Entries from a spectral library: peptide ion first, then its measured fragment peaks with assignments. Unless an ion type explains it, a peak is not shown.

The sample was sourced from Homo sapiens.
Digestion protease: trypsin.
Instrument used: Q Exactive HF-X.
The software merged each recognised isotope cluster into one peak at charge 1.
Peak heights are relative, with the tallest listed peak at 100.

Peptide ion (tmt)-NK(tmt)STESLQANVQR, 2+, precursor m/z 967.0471
m/z 175.119; height 91; ann y1
m/z 230.170; height 100; ann intact tag
m/z 286.151; height 28; ann y2-NH3
m/z 344.213; height 24; ann b1
m/z 587.326; height 25; ann y5
m/z 701.471; height 28; ann b2
m/z 915.500; height 33; ann y8
m/z 916.503; height 34; ann y8 isotope
m/z 1018.594; height 59; ann b5
m/z 1105.625; height 39; ann b6
m/z 1145.588; height 25; ann y10
m/z 1218.712; height 51; ann b7
m/z 1232.621; height 41; ann y11
m/z 1346.769; height 89; ann b8
m/z 1417.805; height 83; ann b9
m/z 1589.882; height 26; ann y12
Confidence: 99%

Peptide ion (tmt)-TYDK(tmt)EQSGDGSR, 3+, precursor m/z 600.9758
m/z 112.087; height 8; ann imm. R-NH3
m/z 158.092; height 13; ann y1-NH3
m/z 175.119; height 38; ann y1
m/z 230.170; height 58; ann intact tag
m/z 301.162; height 4; ann y3-H2O
m/z 302.146; height 5; ann y3-NH3
m/z 303.223; height 4; ann a1
m/z 319.173; height 100; ann y3
m/z 331.218; height 11; ann b1
m/z 494.281; height 5; ann b2
m/z 578.255; height 8; ann y6
m/z 609.309; height 33; ann b3
m/z 706.312; height 7; ann y7
m/z 1067.617; height 6; ann a5
m/z 1095.608; height 25; ann b5
m/z 1192.613; height 40; ann y9
m/z 1195.675; height 6; ann a6
m/z 1223.670; height 14; ann b6
m/z 1465.734; height 5; ann b9-NH3
m/z 1470.705; height 10; ann y11
Confidence: 99%

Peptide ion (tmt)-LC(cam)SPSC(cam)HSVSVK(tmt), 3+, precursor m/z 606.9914
m/z 110.071; height 100; ann imm. H
m/z 133.043; height 17; ann imm. C(cam)
m/z 230.170; height 86; ann intact tag
m/z 315.259; height 18; ann a1
m/z 343.254; height 21; ann b1
m/z 358.265; height 5; ann y1-H2O
m/z 376.276; height 49; ann y1
m/z 475.293; height 2; ann a2
m/z 475.344; height 17; ann y2
m/z 503.284; height 13; ann b2
m/z 562.320; height 6; ann a3
m/z 562.376; height 58; ann y3
m/z 572.305; height 5; ann b3-H2O
m/z 590.317; height 35; ann b3
m/z 661.445; height 28; ann y4
m/z 730.466; height 4; ann y5-H2O
m/z 746.407; height 10; ann a5
m/z 748.477; height 40; ann y5
m/z 756.391; height 12; ann b5-H2O
m/z 774.402; height 29; ann b5
m/z 867.524; height 7; ann y6-H2O
m/z 885.536; height 6; ann y6
m/z 906.438; height 31; ann a6
m/z 916.419; height 5; ann b6-H2O
m/z 934.433; height 40; ann b6
m/z 1043.495; height 14; ann a7
m/z 1071.491; height 7; ann b7
m/z 1130.529; height 10; ann a8
m/z 1140.512; height 21; ann b8-H2O
m/z 1158.523; height 16; ann b8
m/z 1326.612; height 5; ann b10-H2O
Confidence: 99%